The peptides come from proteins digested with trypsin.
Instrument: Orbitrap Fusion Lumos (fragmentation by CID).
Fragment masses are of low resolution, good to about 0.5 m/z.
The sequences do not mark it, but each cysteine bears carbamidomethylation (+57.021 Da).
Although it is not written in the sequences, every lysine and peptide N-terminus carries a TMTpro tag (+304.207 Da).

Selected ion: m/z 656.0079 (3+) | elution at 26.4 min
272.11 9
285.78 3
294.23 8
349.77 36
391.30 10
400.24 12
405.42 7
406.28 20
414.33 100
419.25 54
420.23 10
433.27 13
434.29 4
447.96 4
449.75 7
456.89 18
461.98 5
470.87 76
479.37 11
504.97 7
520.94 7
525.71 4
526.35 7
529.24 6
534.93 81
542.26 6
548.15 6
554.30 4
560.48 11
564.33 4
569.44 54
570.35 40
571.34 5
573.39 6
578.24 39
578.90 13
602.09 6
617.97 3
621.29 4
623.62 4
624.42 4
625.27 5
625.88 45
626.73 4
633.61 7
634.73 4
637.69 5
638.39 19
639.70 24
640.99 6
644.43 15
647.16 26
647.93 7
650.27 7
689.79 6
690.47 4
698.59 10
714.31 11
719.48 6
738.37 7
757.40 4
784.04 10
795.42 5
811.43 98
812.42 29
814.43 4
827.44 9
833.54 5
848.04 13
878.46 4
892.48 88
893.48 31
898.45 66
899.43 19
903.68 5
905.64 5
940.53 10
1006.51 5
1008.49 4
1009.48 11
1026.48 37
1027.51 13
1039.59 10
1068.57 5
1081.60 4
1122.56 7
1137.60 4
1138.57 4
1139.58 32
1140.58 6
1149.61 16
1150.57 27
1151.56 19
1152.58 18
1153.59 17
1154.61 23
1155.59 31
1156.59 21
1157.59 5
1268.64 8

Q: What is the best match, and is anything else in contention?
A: QHQEIQSPGQEQPR
Probability correct: 0.99
Close rivals: none found

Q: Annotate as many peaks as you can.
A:
y2: 272.11
b3++: 349.77
y3: 400.24
y7++: 406.28
b4++: 414.33
b1: 433.27
b1 13C: 434.29
y8++: 449.75
b5++: 470.87
y4: 529.24
b6++: 534.93
a2: 542.26
b7-H2O++: 569.44
b7++: 578.24
y6: 714.31
b10++: 719.48
b11++: 784.04
y7: 811.43
y7 13C: 812.42
b4: 827.44
b12++: 848.04
y8: 898.45
y8 13C: 899.43
b5: 940.53
y9-H2O: 1008.49
y9-NH3: 1009.48
y9: 1026.48
y9 13C: 1027.51
b6: 1068.57
y10-NH3: 1122.56
b7-H2O: 1137.60
b7-NH3: 1138.57
y10: 1139.58
y10 13C: 1140.58
b7: 1155.59
b7 13C: 1156.59
y11: 1268.64

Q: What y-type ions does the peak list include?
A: y2, y3, y4, y6, y7, y8, y9, y10 and y11.

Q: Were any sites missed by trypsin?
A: There are none.